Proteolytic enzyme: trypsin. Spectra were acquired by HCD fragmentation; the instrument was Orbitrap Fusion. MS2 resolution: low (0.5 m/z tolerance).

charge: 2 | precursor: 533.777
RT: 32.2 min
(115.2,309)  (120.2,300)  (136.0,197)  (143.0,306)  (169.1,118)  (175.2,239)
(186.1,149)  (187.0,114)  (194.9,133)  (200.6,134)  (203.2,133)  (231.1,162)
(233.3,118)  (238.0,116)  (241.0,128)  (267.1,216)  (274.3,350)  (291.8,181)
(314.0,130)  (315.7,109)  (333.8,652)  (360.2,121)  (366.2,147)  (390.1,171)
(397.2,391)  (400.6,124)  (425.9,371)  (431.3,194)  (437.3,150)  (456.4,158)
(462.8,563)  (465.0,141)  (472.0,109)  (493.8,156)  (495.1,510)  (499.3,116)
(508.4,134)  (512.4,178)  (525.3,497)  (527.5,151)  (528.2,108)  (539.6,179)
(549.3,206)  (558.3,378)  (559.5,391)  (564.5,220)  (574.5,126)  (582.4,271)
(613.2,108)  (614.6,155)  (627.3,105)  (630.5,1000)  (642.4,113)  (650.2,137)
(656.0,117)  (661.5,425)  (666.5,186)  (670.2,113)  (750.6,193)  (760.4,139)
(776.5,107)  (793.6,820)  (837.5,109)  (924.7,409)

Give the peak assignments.
y1 +R (175.2), y3 +GK (360.2), y4 +A (431.3), y5 +Q (559.5), y6 +A (630.5), y7 +Y (793.6), y8 +M (924.7), y8^2 (462.8), b1 +[Carbamyl]-V (143.0), b2 +M (274.3), b3 +Y (437.3), b4 +A (508.4), y7-NH3 (776.5), a1 (115.2)

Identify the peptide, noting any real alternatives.
[Carbamyl]-VMYAQAGKR (0.90)

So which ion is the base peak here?
The peak at m/z 630.5 is the ion y6, which here means the last 6 residues (AQAGKR), charge 1+.

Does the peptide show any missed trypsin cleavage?
Cleavage did not occur after K8; the total is 1.